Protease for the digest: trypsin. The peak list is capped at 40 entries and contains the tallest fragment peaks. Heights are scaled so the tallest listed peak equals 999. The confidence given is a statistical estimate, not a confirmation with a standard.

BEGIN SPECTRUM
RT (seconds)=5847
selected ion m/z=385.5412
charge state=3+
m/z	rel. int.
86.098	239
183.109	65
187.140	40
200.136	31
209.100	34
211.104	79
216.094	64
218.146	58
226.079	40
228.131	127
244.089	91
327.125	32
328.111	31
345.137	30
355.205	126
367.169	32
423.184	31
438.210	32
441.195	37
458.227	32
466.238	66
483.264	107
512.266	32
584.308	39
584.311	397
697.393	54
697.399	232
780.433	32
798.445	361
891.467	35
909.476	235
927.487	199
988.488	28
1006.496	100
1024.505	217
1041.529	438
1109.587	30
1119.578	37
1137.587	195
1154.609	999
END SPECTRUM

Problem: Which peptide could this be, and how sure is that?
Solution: LNETLTQHAK (prob. 99%)

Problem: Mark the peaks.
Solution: 86.10 = imm(L/I); 200.14 = a2; 211.10 = b2-NH3; 218.15 = y2; 226.08 = internal NE-H2O; 228.13 = b2; 244.09 = internal NE; 327.13 = internal NET-H2O; 345.14 = internal NET; 355.21 = y3; 367.17 = internal TQH; 438.21 = internal TQHA; 441.20 = b4-NH3; 458.23 = b4; 466.24 = y4-NH3; 483.26 = y4; 512.27 = y9-H2O²⁺; 584.31 = y5; 697.40 = y6; 780.43 = y7-H2O; 798.45 = y7; 909.48 = y8-H2O; 927.49 = y8; 1024.51 = y9-NH3; 1041.53 = y9; 1154.61 = prec

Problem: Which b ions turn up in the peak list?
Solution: b2 and b4.

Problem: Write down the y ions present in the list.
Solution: y2, y3, y4, y5, y6, y7, y8 and y9.

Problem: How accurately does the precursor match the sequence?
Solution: Calc. m/z 385.5437, error -6.4 ppm.

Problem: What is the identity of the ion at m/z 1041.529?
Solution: You are looking at y9 at m/z 1041.529, which corresponds to the last 9 residues (NETLTQHAK), charge 1+.